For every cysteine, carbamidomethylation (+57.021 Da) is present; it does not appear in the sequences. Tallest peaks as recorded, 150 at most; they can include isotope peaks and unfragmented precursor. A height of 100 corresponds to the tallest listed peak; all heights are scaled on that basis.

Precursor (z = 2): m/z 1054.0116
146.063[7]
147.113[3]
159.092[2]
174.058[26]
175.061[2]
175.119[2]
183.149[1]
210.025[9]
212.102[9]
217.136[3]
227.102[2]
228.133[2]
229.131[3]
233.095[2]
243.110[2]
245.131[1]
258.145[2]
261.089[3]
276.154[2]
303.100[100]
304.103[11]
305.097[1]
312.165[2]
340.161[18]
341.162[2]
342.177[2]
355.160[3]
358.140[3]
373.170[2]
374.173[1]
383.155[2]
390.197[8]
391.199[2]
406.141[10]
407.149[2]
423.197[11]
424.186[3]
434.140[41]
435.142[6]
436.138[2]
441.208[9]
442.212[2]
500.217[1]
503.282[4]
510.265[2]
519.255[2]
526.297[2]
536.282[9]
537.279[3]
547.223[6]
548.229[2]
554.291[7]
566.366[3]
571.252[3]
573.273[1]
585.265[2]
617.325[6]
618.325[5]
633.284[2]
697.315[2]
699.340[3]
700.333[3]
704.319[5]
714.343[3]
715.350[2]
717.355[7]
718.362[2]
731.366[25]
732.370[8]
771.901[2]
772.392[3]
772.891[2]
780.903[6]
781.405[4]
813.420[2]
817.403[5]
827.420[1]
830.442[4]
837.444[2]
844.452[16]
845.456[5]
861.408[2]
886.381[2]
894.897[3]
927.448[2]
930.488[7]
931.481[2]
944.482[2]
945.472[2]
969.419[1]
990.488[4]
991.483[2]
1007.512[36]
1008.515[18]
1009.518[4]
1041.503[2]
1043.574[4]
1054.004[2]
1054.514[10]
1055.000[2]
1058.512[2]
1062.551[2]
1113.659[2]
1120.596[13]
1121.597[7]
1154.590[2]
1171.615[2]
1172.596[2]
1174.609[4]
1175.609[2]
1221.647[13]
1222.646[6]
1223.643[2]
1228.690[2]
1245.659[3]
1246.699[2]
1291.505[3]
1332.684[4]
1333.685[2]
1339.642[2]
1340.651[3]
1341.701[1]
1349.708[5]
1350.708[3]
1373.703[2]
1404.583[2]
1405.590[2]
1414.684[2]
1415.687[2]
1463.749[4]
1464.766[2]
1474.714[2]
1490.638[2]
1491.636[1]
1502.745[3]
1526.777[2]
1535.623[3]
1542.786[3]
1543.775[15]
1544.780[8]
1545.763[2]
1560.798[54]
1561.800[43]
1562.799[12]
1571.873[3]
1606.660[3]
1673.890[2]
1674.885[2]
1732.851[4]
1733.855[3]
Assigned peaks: 147.113 -> y1+, 276.154 -> y2+, 390.197 -> y3+, 503.282 -> y4+, 617.325 -> y5+, 731.366 -> y6+, 844.452 -> y7+, 1007.512 -> y8+, 1120.596 -> y9+, 1221.647 -> y10+, 1349.708 -> y11+, 1463.749 -> y12+, 1560.798 -> y13+, 780.903 -> y13++, 1673.890 -> y14+, 837.444 -> y14++, 174.058 -> b1+, 303.100 -> b2+, 434.140 -> b3+, 547.223 -> b4+, 886.381 -> b7+, 258.145 -> y2-H2O+, 373.170 -> y3-NH3+, 714.343 -> y6-NH3+, 827.420 -> y7-NH3+, 990.488 -> y8-NH3+, 1332.684 -> y11-NH3+, 1542.786 -> y13-H2O+, 1543.775 -> y13-NH3+, 771.901 -> y13-H2O++, 772.392 -> y13-NH3++, 969.419 -> b8-H2O+, 146.063 -> a1+, 406.141 -> a3+, 1054.004 -> prec++, 212.102 -> internal PN, 217.136 -> internal ML-CO, 228.133 -> internal IN, 233.095 -> internal EM-CO, 243.110 -> internal NQ, 245.131 -> internal ML, 261.089 -> internal EM, 340.161 -> internal PNQ, 342.177 -> internal INN, 374.173 -> internal EML, 391.199 -> internal YIN, 441.208 -> internal PNQT, 554.291 -> internal PNQTI, 717.355 -> internal PNQTIY, 175.061 -> b1+ iso1, 304.103 -> b2+ iso1, 341.162 -> internal PNQ iso1, 435.142 -> b3+ iso1, 442.212 -> internal PNQT iso1, 548.229 -> b4+ iso1, 618.325 -> y5+ iso1, 715.350 -> y6-NH3+ iso1, 718.362 -> internal PNQTIY iso1, 732.370 -> y6+ iso1, 772.891 -> y13-NH3++ iso1, 781.405 -> y13++ iso1, 845.456 -> y7+ iso1, 991.483 -> y8-NH3+ iso1, 1008.515 -> y8+ iso1, 1009.518 -> y8+ iso2, 1121.597 -> y9+ iso1, 1222.646 -> y10+ iso1, 1223.643 -> y10+ iso2, 1333.685 -> y11-NH3+ iso1, 1350.708 -> y11+ iso1, 1544.780 -> y13-NH3+ iso1, 1561.800 -> y13+ iso1, 1562.799 -> y13+ iso2, 1674.885 -> y14+ iso1
Potential peptides:
#1 [+42.0106]-MEMLPNQTIYINNLNEK - 0.99
Modified residues: acetylation on the N-terminus
Calculated monoisotopic mass: 2106.0126 Da
Explained intensity: 76%
Bond coverage: 16 of 16
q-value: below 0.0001
Protein: U1 small nuclear ribonucleoprotein A (snf, P43332)
Taxon: Drosophila melanogaster
Residues whose order the peaks leave open: none

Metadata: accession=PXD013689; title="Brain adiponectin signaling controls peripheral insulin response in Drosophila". The biological material was derived from Drosophila melanogaster. Conditions of this sample: material: whole larvae lysate; extract: anti-Myc immunoprecipitation. The proteins were cleaved with trypsin. Instrument: Q Exactive.